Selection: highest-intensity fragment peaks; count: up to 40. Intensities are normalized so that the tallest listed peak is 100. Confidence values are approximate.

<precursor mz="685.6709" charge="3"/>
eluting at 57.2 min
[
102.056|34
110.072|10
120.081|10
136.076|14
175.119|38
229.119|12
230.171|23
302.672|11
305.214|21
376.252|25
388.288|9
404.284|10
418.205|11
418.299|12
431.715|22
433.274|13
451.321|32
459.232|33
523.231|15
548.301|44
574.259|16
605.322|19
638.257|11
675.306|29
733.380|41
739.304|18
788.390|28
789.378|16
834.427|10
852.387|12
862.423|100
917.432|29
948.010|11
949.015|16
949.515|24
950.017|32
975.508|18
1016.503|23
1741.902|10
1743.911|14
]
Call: (+304.21)-AGDGQEIVELTDSNM(+15.99)R - 99%
Molecular formula: C77[13C]7H140N22[15N]2O33S | Mass error: -0.1 ppm | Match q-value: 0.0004 | Measured neutral mass: 2053.991 Da | Stretches of unproven order: V8-E9, S13-M15
Fragment ions: {"102.056": "immonium E", "175.119": "y1", "229.119": "internal-VE", "305.214": "tag ion", "376.252": "b1", "433.274": "b2", "459.232": "y4-CH4SO", "523.231": "y4", "548.301": "b3", "574.259": "y5-CH4SO", "605.322": "b4", "638.257": "y5", "675.306": "y6-CH4SO", "733.380": "b5", "739.304": "y6", "788.390": "y7-CH4SO", "834.427": "a6", "852.387": "y7", "862.423": "b6", "917.432": "y8-CH4SO", "975.508": "b7", "1016.503": "y9-CH4SO"}

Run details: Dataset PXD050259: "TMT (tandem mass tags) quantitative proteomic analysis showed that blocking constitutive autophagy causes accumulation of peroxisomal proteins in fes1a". Sample from Arabidopsis thaliana. The study asks how autophagy contributes to acquired thermotolerance in Arabidopsis lacking the HSP70 co-chaperone FES1a. atg7 and atg7 fes1a seedlings were heat-acclimated, exposed to lethal heat stress and allowed to recover for 24 h, with unstressed seedlings as controls, in three biological replicates. Proteomes were compared by TMT quantitative proteomics. Proteins were subjected to digestion with trypsin. The measurements used Q Exactive HF as the mass spectrometer and HCD for fragmentation.